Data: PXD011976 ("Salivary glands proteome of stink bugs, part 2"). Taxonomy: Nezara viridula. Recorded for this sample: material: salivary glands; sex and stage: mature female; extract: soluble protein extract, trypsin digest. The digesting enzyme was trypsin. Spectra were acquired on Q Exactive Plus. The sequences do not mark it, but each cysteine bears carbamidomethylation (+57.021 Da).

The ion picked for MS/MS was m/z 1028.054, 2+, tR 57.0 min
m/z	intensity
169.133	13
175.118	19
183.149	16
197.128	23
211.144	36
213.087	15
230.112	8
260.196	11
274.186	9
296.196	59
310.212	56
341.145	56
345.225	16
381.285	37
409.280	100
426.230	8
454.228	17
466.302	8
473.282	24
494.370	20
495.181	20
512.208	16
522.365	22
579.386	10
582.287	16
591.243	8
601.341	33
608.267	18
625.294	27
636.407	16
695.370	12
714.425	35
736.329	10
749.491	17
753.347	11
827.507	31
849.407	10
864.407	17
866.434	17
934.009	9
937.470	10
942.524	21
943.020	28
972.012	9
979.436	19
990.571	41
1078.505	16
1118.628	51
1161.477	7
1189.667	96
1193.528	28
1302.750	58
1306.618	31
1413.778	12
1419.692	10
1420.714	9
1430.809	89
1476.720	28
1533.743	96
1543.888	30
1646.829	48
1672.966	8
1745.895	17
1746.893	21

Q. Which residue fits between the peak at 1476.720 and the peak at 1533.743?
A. The separation is 57.023, consistent with glycine (G) at residue mass 57.021.

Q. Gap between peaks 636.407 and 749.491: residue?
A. Gap: 113.084 | Match: leucine or isoleucine (L/I) | Residue mass: 113.084

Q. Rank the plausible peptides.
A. LPVVIGGLLDVDCSEDIIK [99%]

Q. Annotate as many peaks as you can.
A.
ion	m/z
a2	183.149
b2	211.144
y2	260.196
PVV internal	296.196
b3	310.212
a4	381.285
b4	409.280
PVVIG internal	466.302
a5	494.370
b5	522.365
b6	579.386
b7	636.407
b8	749.491
y7	864.407
y8	979.436
y9	1078.505
y10	1193.528
y11	1306.618
y12	1419.692
y13	1476.720
y14	1533.743
y15	1646.829
y16	1745.895
y16 iso1	1746.893
Apparently also in the isolation window: GNPDQIQLAQYLLQQAVR/2 at m/z 1028.05, with y1 175.118, y2 274.186, y3 345.225, y4 473.282, b5 512.208, y5 601.341, b6 625.294, y6 714.425, b7 753.347, y7 827.507, b8 866.434, b9 937.470, y8 990.571, y9 1118.628, y10 1189.667, y11 1302.750, y12 1430.809, y13 1543.888